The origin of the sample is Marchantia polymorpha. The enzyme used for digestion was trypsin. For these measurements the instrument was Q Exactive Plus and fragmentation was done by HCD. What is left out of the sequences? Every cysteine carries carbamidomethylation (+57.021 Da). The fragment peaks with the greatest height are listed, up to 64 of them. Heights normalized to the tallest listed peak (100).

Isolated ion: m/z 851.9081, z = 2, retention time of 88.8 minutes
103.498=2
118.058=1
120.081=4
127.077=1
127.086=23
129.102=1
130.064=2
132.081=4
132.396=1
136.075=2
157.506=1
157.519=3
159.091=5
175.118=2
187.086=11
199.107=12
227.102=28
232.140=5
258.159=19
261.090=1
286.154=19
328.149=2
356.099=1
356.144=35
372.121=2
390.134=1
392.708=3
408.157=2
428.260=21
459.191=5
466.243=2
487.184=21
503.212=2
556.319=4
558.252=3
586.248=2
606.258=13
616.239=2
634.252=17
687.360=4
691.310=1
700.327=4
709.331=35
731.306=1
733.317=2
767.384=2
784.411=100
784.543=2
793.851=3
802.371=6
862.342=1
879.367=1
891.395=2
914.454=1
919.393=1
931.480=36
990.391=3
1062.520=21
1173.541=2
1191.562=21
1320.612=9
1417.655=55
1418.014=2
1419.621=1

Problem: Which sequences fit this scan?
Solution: VWPEEMFPMQPVGR
Certainty: firm

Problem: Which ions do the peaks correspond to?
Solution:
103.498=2 ?
118.058=1 ?
120.081=4 F immonium
127.077=1 ?
127.086=23 ?
129.102=1 ?
130.064=2 ?
132.081=4 ?
132.396=1 ?
136.075=2 ?
157.506=1 ?
157.519=3 ?
159.091=5 W immonium
175.118=2 y1
187.086=11 ?
199.107=12 PE-28 internal
227.102=28 PE internal
232.140=5 y2
258.159=19 a2
261.090=1 EM internal
286.154=19 b2
328.149=2 ?
356.099=1 ?
356.144=35 PEE internal
372.121=2 EEM-18 internal
390.134=1 EEM internal
392.708=3 y7(2+)
408.157=2 EMF internal
428.260=21 y4
459.191=5 ?
466.243=2 y8(2+)
487.184=21 PEEM internal
503.212=2 ?
556.319=4 y5
558.252=3 ?
586.248=2 ?
606.258=13 ?
616.239=2 ?
634.252=17 PEEMF internal
687.360=4 y6
691.310=1 ?
700.327=4 y12-18(2+)
709.331=35 y12(2+)
731.306=1 PEEMFP internal
733.317=2 ?
767.384=2 y7-17
784.411=100 y7
784.543=2 ?
793.851=3 y13-17(2+)
802.371=6 y13(2+)
862.342=1 ?
879.367=1 ?
891.395=2 ?
914.454=1 y8-17
919.393=1 b7
931.480=36 y8
990.391=3 ?
1062.520=21 y9
1173.541=2 y10-18
1191.562=21 y10
1320.612=9 y11
1417.655=55 y12
1418.014=2 ?
1419.621=1 ?

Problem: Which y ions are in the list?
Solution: y1, y2, y4, y5, y6, y7, y8, y9, y10, y11, y12 and y13.

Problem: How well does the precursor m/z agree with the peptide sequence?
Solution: The error is +0.5 ppm, given a calculated m/z of 851.9076.

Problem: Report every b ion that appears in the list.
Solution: b2 and b7.

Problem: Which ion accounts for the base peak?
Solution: It is y7 at m/z 784.411: the last 7 residues (PMQPVGR), charge 1+.